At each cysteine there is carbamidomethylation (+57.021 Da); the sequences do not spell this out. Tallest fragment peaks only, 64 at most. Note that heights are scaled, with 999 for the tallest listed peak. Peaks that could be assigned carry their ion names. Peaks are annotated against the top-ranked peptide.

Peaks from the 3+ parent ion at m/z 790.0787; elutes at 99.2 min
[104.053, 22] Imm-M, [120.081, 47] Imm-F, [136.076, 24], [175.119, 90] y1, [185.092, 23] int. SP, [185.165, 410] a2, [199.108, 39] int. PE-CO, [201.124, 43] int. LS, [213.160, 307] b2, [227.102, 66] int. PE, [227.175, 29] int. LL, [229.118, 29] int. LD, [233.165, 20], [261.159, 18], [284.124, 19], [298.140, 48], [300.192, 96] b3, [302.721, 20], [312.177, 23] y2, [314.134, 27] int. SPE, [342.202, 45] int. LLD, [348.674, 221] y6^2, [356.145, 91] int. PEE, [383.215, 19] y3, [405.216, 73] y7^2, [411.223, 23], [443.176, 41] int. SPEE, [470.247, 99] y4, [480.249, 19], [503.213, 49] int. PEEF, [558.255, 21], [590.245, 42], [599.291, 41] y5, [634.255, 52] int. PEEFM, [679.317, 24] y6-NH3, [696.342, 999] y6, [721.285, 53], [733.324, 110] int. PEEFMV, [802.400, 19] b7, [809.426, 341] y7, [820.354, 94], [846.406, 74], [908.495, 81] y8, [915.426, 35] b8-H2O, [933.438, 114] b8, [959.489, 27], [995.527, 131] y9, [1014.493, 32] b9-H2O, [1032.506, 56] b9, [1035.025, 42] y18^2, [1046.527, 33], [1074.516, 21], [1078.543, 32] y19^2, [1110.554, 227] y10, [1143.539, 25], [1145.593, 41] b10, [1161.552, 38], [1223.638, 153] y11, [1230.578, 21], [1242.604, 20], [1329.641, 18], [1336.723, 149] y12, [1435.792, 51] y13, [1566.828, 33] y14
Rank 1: VLSPEEFMVLLDSVLPESAHR
Confidence: very high, 99%
Alternatives: -
Error: -0.1 ppm | Species: Homo sapiens

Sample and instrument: Species of origin: Homo sapiens. Sample details: material: saliva; clinical group: healthy; fraction: 5. These are HCD spectra.